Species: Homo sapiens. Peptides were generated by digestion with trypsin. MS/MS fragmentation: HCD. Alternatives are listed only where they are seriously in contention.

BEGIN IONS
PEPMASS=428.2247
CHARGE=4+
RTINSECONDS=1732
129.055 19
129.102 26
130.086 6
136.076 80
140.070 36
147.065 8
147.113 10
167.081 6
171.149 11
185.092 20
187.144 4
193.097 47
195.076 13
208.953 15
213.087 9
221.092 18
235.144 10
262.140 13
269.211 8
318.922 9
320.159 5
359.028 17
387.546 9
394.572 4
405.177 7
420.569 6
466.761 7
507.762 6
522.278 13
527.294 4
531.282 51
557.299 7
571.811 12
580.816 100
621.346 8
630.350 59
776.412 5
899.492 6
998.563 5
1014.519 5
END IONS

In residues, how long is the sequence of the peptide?
Length: 15 residues.

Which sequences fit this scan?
{"ETGYVVERPSTTKDK": 0.99}

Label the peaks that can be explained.
147.113 (y(1)) | 262.140 (y(2)) | 776.412 (y(7)) | 466.761 (y(8)++) | 531.282 (y(9)++) | 580.816 (y(10)++) | 387.546 (y(10)+++) | 630.350 (y(11)++) | 420.569 (y(11)+++) | 129.102 (y(1)-H2O) | 130.086 (y(1)-NH3) | 522.278 (y(9)-H2O++) | 571.811 (y(10)-H2O++) | 621.346 (y(11)-H2O++) | 213.087 (b(2)-H2O) | 167.081 (internal PS-H2O) | 185.092 (internal PS) | 193.097 (internal GY-CO) | 221.092 (internal GY) | 320.159 (internal GYV) | 136.076 (Imm-Y)

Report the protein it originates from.
Bcl-2-associated transcription factor 1 (BCLAF1, Q9NYF8), residues 463 to 477.